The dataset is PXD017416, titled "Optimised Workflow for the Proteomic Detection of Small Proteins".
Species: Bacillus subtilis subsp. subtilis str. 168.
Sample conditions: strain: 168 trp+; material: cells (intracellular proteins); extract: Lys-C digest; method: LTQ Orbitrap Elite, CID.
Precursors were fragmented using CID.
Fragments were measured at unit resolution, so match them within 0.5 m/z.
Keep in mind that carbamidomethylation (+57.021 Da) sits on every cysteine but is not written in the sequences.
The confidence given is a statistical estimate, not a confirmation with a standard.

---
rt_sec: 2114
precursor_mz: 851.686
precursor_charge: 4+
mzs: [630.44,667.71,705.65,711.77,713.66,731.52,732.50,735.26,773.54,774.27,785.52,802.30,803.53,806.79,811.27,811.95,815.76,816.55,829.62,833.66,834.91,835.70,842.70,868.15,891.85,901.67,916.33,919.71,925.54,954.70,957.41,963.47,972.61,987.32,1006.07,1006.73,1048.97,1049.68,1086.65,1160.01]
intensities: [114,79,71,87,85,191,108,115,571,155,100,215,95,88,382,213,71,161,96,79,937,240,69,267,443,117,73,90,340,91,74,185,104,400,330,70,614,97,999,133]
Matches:
#1 RAGYTAVISHRSGETEDSTIADIAVATNAGQIK with an M+1 precursor, probability 30%
#2 R[Deamidated]AGYTAVISHRSGETEDSTIADIAVATNAGQIK, probability 5%
Interpreted peaks, assuming the first: y_6 at 630.44, y_7 at 731.52, y_7 13C at 732.50, b_22^3+ at 773.54, y_8-NH3 at 785.52, b_23^3+ at 811.27, b_24^3+ at 834.91, b_25^3+ at 868.15, b_26^3+ at 891.85, y_9 at 901.67, b_17^2+ at 916.33, b_27^3+ at 925.54, b_28^3+ at 963.47, y_10 at 972.61, b_30^3+ at 1006.07, b_31^3+ at 1048.97, b_32^3+ at 1086.65